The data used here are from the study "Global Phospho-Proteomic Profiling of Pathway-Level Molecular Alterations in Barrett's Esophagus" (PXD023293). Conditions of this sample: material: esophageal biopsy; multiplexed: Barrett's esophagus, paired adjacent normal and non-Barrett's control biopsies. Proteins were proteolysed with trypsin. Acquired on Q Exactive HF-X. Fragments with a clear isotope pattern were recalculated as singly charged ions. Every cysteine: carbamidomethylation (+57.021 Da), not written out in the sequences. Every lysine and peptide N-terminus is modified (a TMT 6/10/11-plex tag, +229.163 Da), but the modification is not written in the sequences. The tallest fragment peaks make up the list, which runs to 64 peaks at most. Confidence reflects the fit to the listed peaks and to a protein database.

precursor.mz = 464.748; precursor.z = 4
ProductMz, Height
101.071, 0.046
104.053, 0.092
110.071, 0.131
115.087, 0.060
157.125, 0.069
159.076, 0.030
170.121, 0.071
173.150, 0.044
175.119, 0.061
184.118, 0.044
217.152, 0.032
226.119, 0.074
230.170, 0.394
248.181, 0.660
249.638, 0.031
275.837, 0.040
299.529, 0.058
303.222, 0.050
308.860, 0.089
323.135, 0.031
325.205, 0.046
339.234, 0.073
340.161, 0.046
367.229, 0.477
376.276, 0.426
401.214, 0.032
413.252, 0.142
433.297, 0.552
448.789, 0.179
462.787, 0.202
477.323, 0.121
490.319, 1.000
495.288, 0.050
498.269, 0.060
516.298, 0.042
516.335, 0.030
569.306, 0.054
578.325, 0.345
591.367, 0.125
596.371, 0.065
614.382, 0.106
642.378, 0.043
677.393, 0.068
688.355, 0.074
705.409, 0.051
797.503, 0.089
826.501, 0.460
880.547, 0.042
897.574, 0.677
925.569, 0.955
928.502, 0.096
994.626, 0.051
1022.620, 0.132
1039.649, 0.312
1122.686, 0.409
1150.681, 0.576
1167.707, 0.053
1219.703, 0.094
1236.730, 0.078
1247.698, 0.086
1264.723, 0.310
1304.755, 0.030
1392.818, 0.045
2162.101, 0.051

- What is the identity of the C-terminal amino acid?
  Lysine, K.

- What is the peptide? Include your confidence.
  1. HMATTQDEVHTK - 0.99

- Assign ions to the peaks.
  101.07 = Imm-Q, 104.05 = Imm-M, 110.07 = Imm-H, 184.12 = b1++, 230.17 = cleaved tag, 249.64 = b2++, 339.23 = a1, 367.23 = b1, 376.28 = y1, 477.32 = y2, 498.27 = b2, 569.31 = b3, 596.37 = y3-H2O, 614.38 = y3

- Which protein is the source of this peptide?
  Lymphocyte antigen 75 (LY75, O60449), residues 1265 to 1276.